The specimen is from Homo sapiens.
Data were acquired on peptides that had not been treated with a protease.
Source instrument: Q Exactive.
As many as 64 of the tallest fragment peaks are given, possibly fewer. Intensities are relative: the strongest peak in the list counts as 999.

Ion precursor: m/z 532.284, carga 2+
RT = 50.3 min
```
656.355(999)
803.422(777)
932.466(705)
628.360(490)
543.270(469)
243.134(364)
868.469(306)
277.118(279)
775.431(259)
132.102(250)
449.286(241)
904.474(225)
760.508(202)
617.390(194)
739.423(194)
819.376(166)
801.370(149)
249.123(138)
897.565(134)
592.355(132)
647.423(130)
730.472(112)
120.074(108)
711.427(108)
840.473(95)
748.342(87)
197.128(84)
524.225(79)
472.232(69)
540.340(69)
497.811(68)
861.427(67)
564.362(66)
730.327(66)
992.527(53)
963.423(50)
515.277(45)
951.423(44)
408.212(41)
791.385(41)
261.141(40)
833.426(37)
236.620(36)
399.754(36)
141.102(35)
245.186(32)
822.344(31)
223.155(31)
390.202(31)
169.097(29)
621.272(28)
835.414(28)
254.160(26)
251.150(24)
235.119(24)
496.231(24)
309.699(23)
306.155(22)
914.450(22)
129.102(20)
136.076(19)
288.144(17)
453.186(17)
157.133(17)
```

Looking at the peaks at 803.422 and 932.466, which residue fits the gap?
The step is 129.044; glutamate (E) has residue mass 129.043 and matches it.

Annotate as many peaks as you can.
132.102: y1, 141.102: int PA-CO, 169.097: int PA, 236.620: b4²⁺, 243.134: y2-H2O, 249.123: int FE-CO, 254.160: b2, 261.141: y2, 277.118: int FE, 390.202: y3-H2O, 408.212: y3, 472.232: b4, 515.277: a5, 543.270: b5, 592.355: b6-CH4SO, 628.360: a6, 656.355: b6, 739.423: b7-CH4SO, 775.431: a7, 803.422: b7, 868.469: b8-CH4SO, 904.474: a8, 914.450: b8-H2O, 932.466: b8

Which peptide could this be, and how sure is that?
RPAM[Oxidation]AIFEL - 99%

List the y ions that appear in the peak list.
y1, y2 and y3.

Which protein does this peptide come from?
Dual specificity mitogen-activated protein kinase kinase 2 (MAP2K2, P36507), residues 313 to 321.

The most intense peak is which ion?
You are looking at b6 at m/z 656.355, which corresponds to the first 6 residues (RPAMAI), charge 1+.

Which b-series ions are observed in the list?
b2, b4, b5, b6, b7 and b8.